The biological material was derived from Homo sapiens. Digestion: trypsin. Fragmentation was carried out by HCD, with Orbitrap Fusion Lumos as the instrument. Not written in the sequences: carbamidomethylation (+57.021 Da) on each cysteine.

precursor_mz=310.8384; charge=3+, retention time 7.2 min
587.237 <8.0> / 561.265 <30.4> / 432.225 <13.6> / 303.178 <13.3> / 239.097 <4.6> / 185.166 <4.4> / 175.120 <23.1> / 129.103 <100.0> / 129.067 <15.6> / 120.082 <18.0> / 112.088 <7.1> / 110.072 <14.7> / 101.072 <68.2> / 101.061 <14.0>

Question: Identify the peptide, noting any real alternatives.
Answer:
  GALKEEQR 85%

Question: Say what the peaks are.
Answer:
- 175.120: y1
- 303.178: y2
- 432.225: y3
- 561.265: y4
- 129.067: b2
- 101.072: a2
- 112.088: imm(R-NH3)

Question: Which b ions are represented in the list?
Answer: b2.

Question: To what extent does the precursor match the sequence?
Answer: Calculated m/z 310.8383 implies an error of +0.4 ppm.

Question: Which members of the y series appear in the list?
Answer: y1, y2, y3 and y4.

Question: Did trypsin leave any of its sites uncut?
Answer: After K4; 1 in total.